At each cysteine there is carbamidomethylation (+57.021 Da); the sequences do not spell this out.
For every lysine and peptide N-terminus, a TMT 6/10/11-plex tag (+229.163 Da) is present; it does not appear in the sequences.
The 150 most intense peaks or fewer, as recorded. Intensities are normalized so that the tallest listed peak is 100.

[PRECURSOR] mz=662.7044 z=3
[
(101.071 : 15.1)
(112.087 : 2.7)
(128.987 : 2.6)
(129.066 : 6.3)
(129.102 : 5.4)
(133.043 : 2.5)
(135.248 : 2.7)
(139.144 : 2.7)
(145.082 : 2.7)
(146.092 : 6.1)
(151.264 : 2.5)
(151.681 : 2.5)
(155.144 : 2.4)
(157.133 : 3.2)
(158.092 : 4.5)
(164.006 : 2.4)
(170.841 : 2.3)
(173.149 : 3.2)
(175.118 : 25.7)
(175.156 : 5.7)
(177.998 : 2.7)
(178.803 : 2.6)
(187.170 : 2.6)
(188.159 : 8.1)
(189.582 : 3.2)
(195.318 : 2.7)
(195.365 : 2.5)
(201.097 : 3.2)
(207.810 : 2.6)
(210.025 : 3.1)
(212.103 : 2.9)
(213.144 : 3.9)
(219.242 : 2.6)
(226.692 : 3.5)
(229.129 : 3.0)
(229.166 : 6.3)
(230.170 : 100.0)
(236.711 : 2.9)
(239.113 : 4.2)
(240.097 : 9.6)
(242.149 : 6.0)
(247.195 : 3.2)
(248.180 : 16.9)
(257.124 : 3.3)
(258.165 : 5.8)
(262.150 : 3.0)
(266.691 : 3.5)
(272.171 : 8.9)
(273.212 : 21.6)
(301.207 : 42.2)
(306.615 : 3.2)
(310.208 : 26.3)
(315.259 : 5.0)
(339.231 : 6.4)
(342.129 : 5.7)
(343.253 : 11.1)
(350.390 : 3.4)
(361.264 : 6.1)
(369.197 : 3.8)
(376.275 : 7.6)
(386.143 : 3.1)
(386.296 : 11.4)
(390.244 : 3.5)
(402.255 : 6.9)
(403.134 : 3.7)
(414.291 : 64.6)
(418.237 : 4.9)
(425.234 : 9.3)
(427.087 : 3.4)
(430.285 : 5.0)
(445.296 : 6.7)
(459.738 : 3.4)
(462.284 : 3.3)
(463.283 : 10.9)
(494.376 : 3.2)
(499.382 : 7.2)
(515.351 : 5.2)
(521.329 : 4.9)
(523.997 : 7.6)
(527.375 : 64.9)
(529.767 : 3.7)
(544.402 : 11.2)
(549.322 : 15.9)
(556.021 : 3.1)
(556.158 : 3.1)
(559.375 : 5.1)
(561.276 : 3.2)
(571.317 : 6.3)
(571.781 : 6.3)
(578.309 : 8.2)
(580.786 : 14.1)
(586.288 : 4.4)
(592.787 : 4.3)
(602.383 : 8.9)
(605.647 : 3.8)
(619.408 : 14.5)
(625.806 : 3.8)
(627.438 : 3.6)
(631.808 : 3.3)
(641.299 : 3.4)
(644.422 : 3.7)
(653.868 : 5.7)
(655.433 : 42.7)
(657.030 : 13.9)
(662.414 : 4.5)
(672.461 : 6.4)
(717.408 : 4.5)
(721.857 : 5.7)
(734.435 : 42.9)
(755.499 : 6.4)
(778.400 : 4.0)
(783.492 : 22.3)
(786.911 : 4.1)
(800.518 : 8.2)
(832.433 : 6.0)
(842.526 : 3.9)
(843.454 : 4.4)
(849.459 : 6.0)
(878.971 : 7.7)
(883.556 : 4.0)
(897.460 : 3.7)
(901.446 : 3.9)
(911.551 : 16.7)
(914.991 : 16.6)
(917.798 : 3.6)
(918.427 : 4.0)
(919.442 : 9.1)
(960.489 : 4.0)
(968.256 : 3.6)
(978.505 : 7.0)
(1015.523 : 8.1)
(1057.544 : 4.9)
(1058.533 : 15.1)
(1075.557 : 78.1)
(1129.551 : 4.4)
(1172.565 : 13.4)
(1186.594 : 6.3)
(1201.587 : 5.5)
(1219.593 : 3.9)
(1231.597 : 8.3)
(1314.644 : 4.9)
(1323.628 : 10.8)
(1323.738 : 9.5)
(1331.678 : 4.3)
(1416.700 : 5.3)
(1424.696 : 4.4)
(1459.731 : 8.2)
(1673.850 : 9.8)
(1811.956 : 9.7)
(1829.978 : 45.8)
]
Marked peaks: 101.071 -> immonium Q, 112.087 -> immonium R-17, 158.092 -> y1-17, 175.118 -> y1, 229.129 -> internal QQ-28, 230.170 -> whole tag, 242.149 -> internal LQ, 257.124 -> internal QQ, 266.691 -> y2^2, 273.212 -> a1, 301.207 -> b1, 310.208 -> y3^2, 342.129 -> internal PED, 386.296 -> a2, 414.291 -> b2, 425.234 -> y5^2, 445.296 -> internal SK, 499.382 -> a3, 515.351 -> y2-17, 527.375 -> b3, 529.767 -> y7-17^2, 602.383 -> y3-17, 619.408 -> y3, 627.438 -> a4, 655.433 -> b4, 657.030 -> parent-17^3, 717.408 -> y4-17, 721.857 -> y10-17^2, 734.435 -> y4, 755.499 -> a5, 778.400 -> y11-17^2, 783.492 -> b5, 786.911 -> y11^2, 832.433 -> y5-17, 843.454 -> y12^2, 849.459 -> y5, 883.556 -> a6, 901.446 -> internal PEDDSK, 911.551 -> b6, 960.489 -> y6-18, 978.505 -> y6, 1057.544 -> y7-18, 1058.533 -> y7-17, 1075.557 -> y7, 1186.594 -> y8-17, 1314.644 -> y9-17, 1331.678 -> y9, 1459.731 -> y10
Proposed sequence: ALLQQQPEDDSKR [99%]
Molecular formula: C79[13C]8H146N22[15N]2O28 | Explained intensity: 57% | Cleavages seen: 12 of 12 | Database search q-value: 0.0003 | From protein: Signal recognition particle subunit SRP68 (Srp68, Q8BMA6)

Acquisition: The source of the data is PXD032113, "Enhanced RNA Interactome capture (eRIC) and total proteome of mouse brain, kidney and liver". In terms of species, the sample is from Mus musculus. Experimental condition: strain: C57BL/6J; genotype: wild type. The protease here was trypsin. MS/MS acquired on Orbitrap Fusion Lumos.